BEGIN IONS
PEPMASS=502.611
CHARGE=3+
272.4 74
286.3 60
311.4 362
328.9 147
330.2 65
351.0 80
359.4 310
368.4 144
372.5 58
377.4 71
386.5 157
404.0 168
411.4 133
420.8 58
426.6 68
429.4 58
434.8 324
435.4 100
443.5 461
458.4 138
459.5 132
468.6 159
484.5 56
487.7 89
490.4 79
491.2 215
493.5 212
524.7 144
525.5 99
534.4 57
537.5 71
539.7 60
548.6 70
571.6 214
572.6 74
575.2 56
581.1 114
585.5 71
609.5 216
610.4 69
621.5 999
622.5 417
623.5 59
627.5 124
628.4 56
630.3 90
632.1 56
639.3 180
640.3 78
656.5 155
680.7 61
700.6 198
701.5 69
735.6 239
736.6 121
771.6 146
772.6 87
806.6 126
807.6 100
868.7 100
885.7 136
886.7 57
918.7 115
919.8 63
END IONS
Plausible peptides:
#1 SKELLEANPIYTK	very high, 99%
PTMs: none; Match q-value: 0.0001; Neutral mass: 1504.811 Da; Order not shown by the fragments: S1-L4, P9-I10
Peak annotations: 621.5 is y5, 443.5 is b8++, 622.5 is y5 iso1, 311.4 is y5++, 359.4 is y6-H2O++, 735.6 is y6, 571.6 is b5, 700.6 is b6, 404.0 is y7++, 468.6 is y8++, 386.5 is b7++, 771.6 is b7, 368.4 is y6++, 458.4 is b4, 885.7 is b8, 411.4 is y3, 806.6 is y7, 736.6 is y6 iso1, 630.3 is b11++, 772.6 is b7 iso1, 351.0 is b6++, 377.4 is b7-H2O++, 548.6 is b10++, 701.5 is b6 iso1, 680.7 is b12++, 286.3 is b5++, 886.7 is b8 iso1

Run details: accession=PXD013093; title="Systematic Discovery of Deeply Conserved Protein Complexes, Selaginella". The sample derives from Selaginella moellendorffii. The sample: run type: fraction series; material: green tissue; extract: native protein extract, size exclusion chromatography; fraction: SEC fraction 26. The protein sample was treated with trypsin for digestion. The peptides were measured on Orbitrap Fusion Lumos. Fragment masses are of low resolution, good to about 0.5 m/z.